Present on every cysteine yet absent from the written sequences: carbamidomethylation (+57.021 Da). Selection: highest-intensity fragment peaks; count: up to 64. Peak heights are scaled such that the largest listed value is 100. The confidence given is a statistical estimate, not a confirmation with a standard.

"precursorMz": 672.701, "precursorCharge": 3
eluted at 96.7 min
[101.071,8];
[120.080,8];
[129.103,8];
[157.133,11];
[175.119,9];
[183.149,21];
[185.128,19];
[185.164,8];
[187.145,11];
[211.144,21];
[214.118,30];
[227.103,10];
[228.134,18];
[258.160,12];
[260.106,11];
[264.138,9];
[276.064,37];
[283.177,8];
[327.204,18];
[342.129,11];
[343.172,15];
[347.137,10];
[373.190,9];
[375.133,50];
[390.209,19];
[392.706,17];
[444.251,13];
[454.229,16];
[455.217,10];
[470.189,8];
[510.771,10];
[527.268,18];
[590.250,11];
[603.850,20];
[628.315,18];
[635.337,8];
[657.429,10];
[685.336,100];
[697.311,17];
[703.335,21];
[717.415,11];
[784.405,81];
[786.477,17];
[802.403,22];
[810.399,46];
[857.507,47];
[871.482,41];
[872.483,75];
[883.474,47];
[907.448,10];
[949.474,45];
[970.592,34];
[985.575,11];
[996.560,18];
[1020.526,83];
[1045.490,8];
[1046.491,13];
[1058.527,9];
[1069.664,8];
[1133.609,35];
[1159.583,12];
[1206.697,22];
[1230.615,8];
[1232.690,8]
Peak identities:
y1	175.119
y4	390.209
y5	527.268
y5^2	264.138
y6	628.315
y7	685.336
y7^2	343.172
y8	784.405
y8^2	392.706
y9	883.474
y10	996.560
y12	1206.697
y12^2	603.850
y15^2	717.415
b2	211.144
b4	455.217
b7	697.311
b8	810.399
b9	907.448
b10	1020.526
b11	1133.609
b12	1232.690
a2	183.149
int. PE	227.103
int. GGL	228.134
int. PED	342.129
int. PEDQ	470.189
immonium Q	101.071
Peptide call: LPEDQGGLPLLVVGTHGTGR, high, 98%
PTMs: none; Share of listed intensity explained: 51%; Bond coverage: 14 of 19; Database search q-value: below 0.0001; Protein: Putative glutamine amidotransferase domain-containing protein (pRL90221, Q1M963); Measured neutral mass: 2015.081 Da; Residues the ladder does not order: L1-P2, E3-D4, G17-G19

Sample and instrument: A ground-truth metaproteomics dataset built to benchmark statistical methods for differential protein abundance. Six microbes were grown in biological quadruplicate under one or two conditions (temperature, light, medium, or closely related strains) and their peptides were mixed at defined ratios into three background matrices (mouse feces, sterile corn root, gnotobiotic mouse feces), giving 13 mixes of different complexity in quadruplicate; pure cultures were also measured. Proteolytic enzyme: trypsin. Instrument and fragmentation method: Orbitrap Exploris 480, HCD.